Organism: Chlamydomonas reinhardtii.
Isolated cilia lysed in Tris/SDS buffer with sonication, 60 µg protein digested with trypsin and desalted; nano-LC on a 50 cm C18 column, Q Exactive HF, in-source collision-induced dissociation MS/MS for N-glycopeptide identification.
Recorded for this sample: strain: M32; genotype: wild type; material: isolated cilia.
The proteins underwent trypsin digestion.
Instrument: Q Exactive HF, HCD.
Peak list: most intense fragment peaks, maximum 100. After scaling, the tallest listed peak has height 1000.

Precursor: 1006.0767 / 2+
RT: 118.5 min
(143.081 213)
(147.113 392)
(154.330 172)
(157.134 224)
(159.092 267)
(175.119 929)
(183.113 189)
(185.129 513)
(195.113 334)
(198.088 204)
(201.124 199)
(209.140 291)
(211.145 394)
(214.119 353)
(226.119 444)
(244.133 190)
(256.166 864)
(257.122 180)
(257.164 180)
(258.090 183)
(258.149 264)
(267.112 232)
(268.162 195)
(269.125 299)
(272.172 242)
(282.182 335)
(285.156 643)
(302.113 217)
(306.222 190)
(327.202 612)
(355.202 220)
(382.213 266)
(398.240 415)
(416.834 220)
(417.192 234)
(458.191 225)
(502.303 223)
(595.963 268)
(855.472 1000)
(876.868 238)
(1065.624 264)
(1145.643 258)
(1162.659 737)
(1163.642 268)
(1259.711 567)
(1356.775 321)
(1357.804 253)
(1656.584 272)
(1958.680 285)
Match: AAIAALSGPPPPLPQQQVQK
Estimated confidence: 99%
Chemical formula: C91H151N25O26
Monoisotopic mass: 2010.1262 Da
Share of listed intensity explained: 36%
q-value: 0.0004
From protein: MYND-type domain-containing protein (CHLRE_02g087000v5, A0A2K3E0Z5)
Neutral mass: 2010.139 Da
Order taken from the database: L6-G8, P11-L13, P14-Q16, Q17-Q19
Marked peaks: {"y1 +K": 147.113, "y4 +QVQ": 502.303, "y7 +PQQ": 855.472, "y10 +PPL": 1162.659, "y11 +P": 1259.711, "y12 +P": 1356.775, "b2 +AA": 143.081, "b3 +I": 256.166, "b4 +A": 327.202, "b5 +A": 398.240, "y2-NH3": 258.149, "y10-NH3": 1145.643}